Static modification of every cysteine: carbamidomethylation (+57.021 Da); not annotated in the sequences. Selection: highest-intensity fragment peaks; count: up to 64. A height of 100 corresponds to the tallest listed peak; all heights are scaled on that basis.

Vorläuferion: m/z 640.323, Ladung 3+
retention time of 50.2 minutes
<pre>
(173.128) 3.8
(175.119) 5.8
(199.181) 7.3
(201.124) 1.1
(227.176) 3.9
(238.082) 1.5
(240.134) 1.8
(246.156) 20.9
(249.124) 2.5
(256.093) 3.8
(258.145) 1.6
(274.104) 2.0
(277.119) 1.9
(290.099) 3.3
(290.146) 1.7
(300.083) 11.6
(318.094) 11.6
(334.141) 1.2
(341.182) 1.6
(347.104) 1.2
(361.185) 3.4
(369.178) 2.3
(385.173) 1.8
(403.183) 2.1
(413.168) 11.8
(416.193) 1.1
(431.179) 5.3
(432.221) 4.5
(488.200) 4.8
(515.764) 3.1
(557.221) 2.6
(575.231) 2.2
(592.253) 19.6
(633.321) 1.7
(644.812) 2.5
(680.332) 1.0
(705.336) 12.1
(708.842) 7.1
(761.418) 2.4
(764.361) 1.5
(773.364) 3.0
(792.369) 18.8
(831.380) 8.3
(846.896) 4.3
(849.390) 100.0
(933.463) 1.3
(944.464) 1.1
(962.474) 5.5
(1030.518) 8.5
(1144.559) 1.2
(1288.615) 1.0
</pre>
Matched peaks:
- 175.119: y1 +R
- 290.146: y2 +D
- 633.321: y5 +TLE
- 761.418: y6 +K
- 933.463: y8 +GD
- 1030.518: y9 +P
- 515.764: y9++
- 1144.559: y10 +N
- 1288.615: y12 +GS
- 644.812: y12++
- 680.332: y13++ +A
- 708.842: y14++ +G
- 773.364: y15++ +E
- 846.896: y16++ +F
- 227.176: b2 +LL
- 764.361: y15-H2O++
- 199.181: a2
Interpretation: LLFEGAGSNPGDKTLEDR
Match probability: 0.99
PTMs: none
Monoisotopic mass: 1917.9432 Da
Share of listed intensity explained: 17%
Cleavages seen: 12 of 17
Taxon: Mus musculus
Neutral mass: 1917.947 Da
Order not fixed by the main ion series: G7-S8, G11-D12, T14-E16

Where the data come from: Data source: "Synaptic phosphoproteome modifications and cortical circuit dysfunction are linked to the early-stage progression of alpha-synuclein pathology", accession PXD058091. The sample derives from Mus musculus. Conditions of this sample: strain: C57; material: sensorimotor cortex homogenate; treatment: monomeric alpha-synuclein (control); time: 3 months post-injection; extract: phosphopeptide enrichment (PolyMAC). The peptides come from proteins digested with trypsin. Peptides were fragmented with HCD and the spectra were recorded on Orbitrap Fusion Lumos.